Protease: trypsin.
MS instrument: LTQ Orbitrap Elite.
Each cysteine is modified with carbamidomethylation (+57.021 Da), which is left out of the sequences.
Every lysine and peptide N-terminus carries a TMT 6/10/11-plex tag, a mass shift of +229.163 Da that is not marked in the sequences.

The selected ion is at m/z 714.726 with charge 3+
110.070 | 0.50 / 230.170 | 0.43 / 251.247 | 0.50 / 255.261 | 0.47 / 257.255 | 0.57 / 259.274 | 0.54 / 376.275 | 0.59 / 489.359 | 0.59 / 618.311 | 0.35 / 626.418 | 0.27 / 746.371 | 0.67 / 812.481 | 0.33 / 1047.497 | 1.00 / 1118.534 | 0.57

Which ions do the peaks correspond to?
y1+ +K 376.275, y2+ +L 489.359, y3+ +H 626.418, y5+ +DA 812.481, b3+ +ICD 618.311, b4+ +Q 746.371, b7+ +VSD 1047.497, b8+ +A 1118.534, immonium H 110.070, whole tag 230.170

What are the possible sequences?
ICDQVSDAVLDAHLK, probability 99%

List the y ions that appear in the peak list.
y1, y2, y3 and y5.

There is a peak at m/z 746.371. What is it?
Ion b4+ is the peak at m/z 746.371: the first 4 residues (ICDQ), charge 1+.

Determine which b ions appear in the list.
b3, b4, b7 and b8.

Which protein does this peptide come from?
S-adenosylmethionine synthase (MGAL_10B001377, A0A8B6BFG4), residues 49 to 63.